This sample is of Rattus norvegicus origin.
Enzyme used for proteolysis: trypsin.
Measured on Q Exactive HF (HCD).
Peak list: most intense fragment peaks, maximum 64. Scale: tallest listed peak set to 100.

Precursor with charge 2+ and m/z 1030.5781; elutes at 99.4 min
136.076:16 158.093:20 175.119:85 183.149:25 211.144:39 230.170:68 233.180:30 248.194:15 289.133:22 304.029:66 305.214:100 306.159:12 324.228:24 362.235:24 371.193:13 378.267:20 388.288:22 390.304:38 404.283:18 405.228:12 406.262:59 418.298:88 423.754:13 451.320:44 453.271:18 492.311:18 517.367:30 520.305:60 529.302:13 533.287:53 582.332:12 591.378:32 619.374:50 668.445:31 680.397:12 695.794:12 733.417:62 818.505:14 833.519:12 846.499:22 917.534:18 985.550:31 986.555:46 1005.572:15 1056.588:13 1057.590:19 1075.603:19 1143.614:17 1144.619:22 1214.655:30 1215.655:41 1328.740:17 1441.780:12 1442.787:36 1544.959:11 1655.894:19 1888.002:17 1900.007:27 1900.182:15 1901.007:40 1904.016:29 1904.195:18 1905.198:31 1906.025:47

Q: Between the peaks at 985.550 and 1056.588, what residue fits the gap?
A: The match is alanine (A): gap 71.038, residue mass 71.037.

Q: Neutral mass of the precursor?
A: The calculation (m/z − 1.00728) × 2 returns 2059.142 Da.

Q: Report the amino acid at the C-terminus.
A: Arginine, written R.

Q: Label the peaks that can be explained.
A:
| m/z | ion |
|---|---|
| 158.093 | y1-NH3 |
| 175.119 | y1 |
| 289.133 | y2-NH3 |
| 305.214 | intact tag |
| 306.159 | y2 |
| 324.228 | PLL internal |
| 371.193 | LEQ internal |
| 378.267 | a1 |
| 405.228 | y3 |
| 406.262 | b1 |
| 453.271 | PLLE internal |
| 492.311 | a2 |
| 520.305 | b2 |
| 533.287 | y4 |
| 591.378 | a3 |
| 619.374 | b3 |
| 680.397 | PLLEQV internal |
| 733.417 | b4 |
| 818.505 | a5 |
| 846.499 | b5 |
| 917.534 | b6 |
| 985.550 | y8 |
| 986.555 | b7-H2O |
| 1056.588 | y9 |
| 1057.590 | b8-H2O |
| 1075.603 | b8 |
| 1143.614 | y10 |
| 1144.619 | y10 M+1 |
| 1214.655 | y11 |
| 1215.655 | y11 M+1 |
| 1441.780 | y13 |

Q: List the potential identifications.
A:
1. [TMTpro]-TNVNLASAPLLEQVMR [99%]

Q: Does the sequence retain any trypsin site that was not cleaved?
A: No, none.

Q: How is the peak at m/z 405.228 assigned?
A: That peak, m/z 405.228, is y3: the last 3 residues (VMR), charge 1+.

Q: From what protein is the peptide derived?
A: Sterol 26-hydroxylase, mitochondrial (Cyp27a1, P17178), residues 106 to 121.